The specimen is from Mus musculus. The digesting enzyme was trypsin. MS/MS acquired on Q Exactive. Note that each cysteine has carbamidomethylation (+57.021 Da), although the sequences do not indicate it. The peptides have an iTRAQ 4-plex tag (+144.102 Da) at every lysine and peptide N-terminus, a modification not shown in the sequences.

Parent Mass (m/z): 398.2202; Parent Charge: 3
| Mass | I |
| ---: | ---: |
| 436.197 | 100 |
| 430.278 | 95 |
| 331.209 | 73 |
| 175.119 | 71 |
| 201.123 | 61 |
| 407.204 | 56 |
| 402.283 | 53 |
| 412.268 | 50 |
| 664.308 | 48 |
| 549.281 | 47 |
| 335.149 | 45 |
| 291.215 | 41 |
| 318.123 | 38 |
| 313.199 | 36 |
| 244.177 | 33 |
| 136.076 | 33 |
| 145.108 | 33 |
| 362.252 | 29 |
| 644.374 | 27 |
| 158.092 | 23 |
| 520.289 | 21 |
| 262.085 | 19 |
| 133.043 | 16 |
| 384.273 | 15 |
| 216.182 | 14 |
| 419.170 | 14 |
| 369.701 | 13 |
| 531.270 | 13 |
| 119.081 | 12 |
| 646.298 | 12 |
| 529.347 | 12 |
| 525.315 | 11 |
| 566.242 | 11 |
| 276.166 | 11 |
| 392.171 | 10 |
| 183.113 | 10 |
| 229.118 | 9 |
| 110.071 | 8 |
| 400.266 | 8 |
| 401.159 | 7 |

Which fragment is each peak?
* 175.119 = y1
* 335.149 = y2
* 436.197 = y3
* 549.281 = y4
* 664.308 = y5
* 244.177 = b1
* 331.209 = b2
* 430.278 = b3
* 529.347 = b4
* 644.374 = b5
* 158.092 = y1-NH3
* 318.123 = y2-NH3
* 419.170 = y3-NH3
* 531.270 = y4-H2O
* 646.298 = y5-H2O
* 313.199 = b2-H2O
* 412.268 = b3-H2O
* 216.182 = a1
* 402.283 = a3
* 201.123 = int. DL-CO
* 229.118 = int. DL
* 262.085 = int. TC
* 133.043 = imm C(cam)
* 145.108 = whole tag

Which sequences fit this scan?
VSVVDLTCR
Match probability: 99%
Also possible: none found

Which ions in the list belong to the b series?
b1, b2, b3, b4 and b5.

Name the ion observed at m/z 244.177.
The ion b1 gives the peak at m/z 244.177; it corresponds to the first residue (V), charge 1+.

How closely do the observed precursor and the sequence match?
The mass error is -1.3 ppm, as the calculated m/z is 398.2207.